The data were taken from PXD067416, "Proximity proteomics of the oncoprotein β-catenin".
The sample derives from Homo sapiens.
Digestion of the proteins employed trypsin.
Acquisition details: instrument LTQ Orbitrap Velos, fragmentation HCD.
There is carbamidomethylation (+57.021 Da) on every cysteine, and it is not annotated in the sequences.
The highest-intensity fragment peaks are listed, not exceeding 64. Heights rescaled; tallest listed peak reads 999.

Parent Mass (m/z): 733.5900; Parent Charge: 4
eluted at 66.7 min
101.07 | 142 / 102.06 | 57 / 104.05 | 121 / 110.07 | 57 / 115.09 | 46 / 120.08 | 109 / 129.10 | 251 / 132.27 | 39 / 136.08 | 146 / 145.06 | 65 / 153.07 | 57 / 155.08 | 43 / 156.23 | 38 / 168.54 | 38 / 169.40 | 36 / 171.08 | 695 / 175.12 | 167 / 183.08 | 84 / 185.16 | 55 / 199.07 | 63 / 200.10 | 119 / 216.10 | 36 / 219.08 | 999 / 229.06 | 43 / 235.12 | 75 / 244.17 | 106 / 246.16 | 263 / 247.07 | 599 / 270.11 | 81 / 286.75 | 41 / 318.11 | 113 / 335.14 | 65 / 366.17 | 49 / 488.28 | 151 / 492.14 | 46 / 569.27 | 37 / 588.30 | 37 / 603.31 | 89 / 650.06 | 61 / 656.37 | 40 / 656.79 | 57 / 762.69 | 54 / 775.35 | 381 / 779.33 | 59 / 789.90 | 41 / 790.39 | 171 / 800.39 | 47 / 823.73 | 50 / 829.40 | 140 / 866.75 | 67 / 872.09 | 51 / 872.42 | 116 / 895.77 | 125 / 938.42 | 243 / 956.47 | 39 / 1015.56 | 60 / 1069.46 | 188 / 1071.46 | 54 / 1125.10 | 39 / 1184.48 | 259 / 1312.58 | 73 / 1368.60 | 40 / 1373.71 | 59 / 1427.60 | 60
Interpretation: DMAQSIYRPSKNLDKDMYGDDLEAR (probable, 90%)
Modifications: none | Molecular formula: C123H195N35O44S2 | Backbone bonds with an ion: 15 of 24 | Protein: SNW domain-containing protein 1 (SNW1, Q13573) | Organism: Homo sapiens
Interpreted peaks:
101.07 | 142 imm(Q) / 102.06 | 57 imm(E) / 104.05 | 121 imm(M) / 110.07 | 57 none / 115.09 | 46 none / 120.08 | 109 none / 129.10 | 251 none / 132.27 | 39 none / 136.08 | 146 imm(Y) / 145.06 | 65 none / 153.07 | 57 none / 155.08 | 43 none / 156.23 | 38 none / 168.54 | 38 none / 169.40 | 36 none / 171.08 | 695 none / 175.12 | 167 y1+ / 183.08 | 84 none / 185.16 | 55 none / 199.07 | 63 none / 200.10 | 119 int AQ / 216.10 | 36 int QS / 219.08 | 999 a2+ / 229.06 | 43 b2-H2O+ / 235.12 | 75 none / 244.17 | 106 none / 246.16 | 263 y2+ / 247.07 | 599 b2+ / 270.11 | 81 none / 286.75 | 41 none / 318.11 | 113 b3+ / 335.14 | 65 none / 366.17 | 49 none / 488.28 | 151 y4+ / 492.14 | 46 none / 569.27 | 37 none / 588.30 | 37 none / 603.31 | 89 y5+ / 650.06 | 61 none / 656.37 | 40 none / 656.79 | 57 y11++ / 762.69 | 54 y19+++ / 775.35 | 381 y7+ / 779.33 | 59 none / 789.90 | 41 none / 790.39 | 171 none / 800.39 | 47 y20+++ / 823.73 | 50 none / 829.40 | 140 y21+++ / 866.75 | 67 none / 872.09 | 51 y22+++ / 872.42 | 116 y22+++ isotope / 895.77 | 125 y23+++ / 938.42 | 243 y8+ / 956.47 | 39 none / 1015.56 | 60 none / 1069.46 | 188 y9+ / 1071.46 | 54 none / 1125.10 | 39 none / 1184.48 | 259 y10+ / 1312.58 | 73 y11+ / 1368.60 | 40 none / 1373.71 | 59 none / 1427.60 | 60 y12+